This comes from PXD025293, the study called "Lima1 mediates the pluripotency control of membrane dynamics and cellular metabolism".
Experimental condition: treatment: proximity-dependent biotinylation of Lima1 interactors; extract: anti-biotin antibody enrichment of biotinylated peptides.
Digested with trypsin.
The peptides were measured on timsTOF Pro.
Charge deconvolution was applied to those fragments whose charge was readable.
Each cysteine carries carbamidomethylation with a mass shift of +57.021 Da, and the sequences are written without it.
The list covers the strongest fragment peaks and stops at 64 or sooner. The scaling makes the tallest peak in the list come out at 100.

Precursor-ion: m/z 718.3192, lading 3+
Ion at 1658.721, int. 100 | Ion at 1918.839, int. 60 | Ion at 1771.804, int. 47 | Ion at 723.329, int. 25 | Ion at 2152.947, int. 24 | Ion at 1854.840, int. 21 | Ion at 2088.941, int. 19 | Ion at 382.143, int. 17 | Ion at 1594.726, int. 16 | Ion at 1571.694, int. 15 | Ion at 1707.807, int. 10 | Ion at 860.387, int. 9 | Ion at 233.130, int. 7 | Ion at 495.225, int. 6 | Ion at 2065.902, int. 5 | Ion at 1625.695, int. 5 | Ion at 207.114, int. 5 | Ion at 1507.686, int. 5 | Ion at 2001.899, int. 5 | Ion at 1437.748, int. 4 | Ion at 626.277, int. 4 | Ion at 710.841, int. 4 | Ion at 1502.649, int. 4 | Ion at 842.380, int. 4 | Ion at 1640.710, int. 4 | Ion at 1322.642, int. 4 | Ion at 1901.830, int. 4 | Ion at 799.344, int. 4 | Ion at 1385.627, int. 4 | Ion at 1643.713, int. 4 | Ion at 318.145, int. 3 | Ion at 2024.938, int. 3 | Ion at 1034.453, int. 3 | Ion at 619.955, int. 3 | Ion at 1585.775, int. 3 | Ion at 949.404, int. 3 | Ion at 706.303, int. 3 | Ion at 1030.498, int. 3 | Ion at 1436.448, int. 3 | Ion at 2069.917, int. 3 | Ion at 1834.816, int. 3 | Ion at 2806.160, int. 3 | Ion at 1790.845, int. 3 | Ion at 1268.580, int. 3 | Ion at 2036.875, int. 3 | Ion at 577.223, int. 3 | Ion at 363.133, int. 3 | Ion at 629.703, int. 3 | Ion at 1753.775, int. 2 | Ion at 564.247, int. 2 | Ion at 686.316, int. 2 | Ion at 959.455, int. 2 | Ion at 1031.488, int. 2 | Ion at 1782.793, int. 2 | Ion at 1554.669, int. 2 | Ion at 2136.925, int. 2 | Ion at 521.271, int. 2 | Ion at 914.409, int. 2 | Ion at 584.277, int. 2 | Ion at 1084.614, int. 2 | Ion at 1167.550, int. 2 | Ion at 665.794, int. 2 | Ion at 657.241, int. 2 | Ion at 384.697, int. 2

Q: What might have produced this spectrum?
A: SFM[Oxidation]ISADM[Oxidation]AHAVHPNYSDK
Certainty: secure

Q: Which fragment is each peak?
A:
207.11,a2
318.15,b3-CH4SO
382.14,b3
495.23,b4
564.25,b5-H2O
577.22,int(PNYSD)
584.28,y10++
626.28,y5
706.30,y6-NH3
723.33,y6
842.38,y7-H2O
860.39,y7
959.46,y8
1030.50,y9
1167.55,y10
1385.63,y12
1507.69,y14-CH4SO
1554.67,y14-NH3
1571.69,y14
1594.73,y15-CH4SO
1640.71,y15-H2O
1658.72,y15
1707.81,y16-CH4SO
1753.78,y16-H2O
1771.80,y16
1854.84,y17-CH4SO
1901.83,y17-NH3
1918.84,y17
2001.90,y18-CH4SO
2065.90,y18
2152.95,p

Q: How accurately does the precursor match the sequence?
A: With a calculated m/z of 718.3191, the error comes to +0.2 ppm.